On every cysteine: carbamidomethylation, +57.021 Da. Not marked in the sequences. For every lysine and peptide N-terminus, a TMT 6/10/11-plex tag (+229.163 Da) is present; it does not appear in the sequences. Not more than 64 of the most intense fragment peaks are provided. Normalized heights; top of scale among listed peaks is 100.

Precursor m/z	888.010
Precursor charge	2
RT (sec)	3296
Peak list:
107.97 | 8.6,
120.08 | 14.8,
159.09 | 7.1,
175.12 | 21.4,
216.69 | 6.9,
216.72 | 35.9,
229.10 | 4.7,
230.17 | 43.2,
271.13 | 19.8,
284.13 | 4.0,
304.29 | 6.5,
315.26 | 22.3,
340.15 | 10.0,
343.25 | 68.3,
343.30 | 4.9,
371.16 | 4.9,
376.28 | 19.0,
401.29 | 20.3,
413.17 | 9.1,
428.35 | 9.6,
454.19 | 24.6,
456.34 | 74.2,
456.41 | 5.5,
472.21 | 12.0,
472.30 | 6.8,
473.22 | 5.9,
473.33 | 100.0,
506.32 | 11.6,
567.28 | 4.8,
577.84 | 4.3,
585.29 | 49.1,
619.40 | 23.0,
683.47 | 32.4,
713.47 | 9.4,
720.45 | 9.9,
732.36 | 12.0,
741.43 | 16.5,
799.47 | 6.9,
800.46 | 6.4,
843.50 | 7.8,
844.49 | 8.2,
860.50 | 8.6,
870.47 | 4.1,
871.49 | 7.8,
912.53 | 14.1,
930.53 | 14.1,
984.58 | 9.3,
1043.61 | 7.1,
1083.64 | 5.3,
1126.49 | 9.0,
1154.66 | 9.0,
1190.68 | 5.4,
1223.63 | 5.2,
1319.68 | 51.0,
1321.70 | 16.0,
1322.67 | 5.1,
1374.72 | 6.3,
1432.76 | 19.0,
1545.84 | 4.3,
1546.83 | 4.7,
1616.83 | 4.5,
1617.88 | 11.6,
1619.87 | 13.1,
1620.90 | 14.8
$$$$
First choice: LLPSCALFQDLIR (99%)
Chemical formula: C78[13C]4H136N19[15N]O21S
Calculated mass: 1774.0014 Da
Matched intensity: 37%
Source protein: Polyprenal reductase (Srd5a3, Q5RJM1)
Protein's organism: Rattus norvegicus
Explained peaks:
mz,ion
456.34,b2
343.25,b1
1319.68,y11
230.17,tag ion
315.26,a1
175.12,y1
401.29,y3
1432.76,y12
120.08,immonium F
428.35,a2
984.58,b7
843.50,a6
871.49,b6
800.46,b5
1374.72,b10

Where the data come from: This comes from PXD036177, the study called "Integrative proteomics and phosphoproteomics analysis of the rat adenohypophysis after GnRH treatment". The sample material stems from Rattus norvegicus. Conditions of this sample: material: adenohypophysis; multiplexed conditions: negative control and GnRH (gonadorelin) treated. Proteolytic enzyme: trypsin. Fragmentation: HCD; instrument: Q Exactive HF.